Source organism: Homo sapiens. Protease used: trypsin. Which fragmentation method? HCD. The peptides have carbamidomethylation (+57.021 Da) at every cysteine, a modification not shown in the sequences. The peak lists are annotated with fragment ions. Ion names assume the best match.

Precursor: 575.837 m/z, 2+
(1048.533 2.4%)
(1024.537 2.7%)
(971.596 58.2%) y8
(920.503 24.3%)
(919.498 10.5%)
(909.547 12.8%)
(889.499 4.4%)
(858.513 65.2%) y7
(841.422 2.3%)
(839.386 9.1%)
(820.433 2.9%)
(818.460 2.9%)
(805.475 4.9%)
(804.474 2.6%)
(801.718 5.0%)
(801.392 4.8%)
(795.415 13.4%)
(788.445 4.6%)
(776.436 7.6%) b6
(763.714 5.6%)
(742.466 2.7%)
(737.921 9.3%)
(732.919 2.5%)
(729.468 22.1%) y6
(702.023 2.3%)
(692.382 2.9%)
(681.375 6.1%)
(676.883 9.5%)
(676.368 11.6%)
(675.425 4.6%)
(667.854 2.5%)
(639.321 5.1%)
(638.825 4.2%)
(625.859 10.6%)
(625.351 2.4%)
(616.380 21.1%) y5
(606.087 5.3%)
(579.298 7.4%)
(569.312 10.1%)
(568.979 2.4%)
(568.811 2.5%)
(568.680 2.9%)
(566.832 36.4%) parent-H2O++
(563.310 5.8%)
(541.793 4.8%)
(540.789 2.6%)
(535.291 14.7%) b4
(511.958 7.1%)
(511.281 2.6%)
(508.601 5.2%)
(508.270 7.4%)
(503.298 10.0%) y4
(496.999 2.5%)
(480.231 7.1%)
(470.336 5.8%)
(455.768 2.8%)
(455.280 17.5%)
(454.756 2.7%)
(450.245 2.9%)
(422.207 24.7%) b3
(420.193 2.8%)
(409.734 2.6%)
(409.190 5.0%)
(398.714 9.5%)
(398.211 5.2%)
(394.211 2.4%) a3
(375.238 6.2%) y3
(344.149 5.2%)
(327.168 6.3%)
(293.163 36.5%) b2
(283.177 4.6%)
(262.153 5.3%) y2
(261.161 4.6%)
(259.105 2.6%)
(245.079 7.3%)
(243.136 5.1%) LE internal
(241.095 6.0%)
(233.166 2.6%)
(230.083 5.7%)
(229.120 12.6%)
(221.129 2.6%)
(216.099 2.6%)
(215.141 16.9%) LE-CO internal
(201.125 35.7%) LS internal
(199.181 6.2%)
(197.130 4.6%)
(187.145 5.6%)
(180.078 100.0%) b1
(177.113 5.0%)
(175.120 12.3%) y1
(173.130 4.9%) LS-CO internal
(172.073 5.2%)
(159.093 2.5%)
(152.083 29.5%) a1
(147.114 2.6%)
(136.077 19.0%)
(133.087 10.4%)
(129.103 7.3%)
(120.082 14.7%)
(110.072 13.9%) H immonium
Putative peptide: [Acetyl]-HLEILQLSR 0.99
PTMs: acetylation on the N-terminus
Calculated monoisotopic mass: 1149.6506 Da
Explained intensity: 53%
Protein: Leucine-rich repeat-containing protein 4C (LRRC4C, Q9HCJ2)
Species: Homo sapiens
Precursor neutral mass: 1149.659 Da
Residues the ladder does not order: none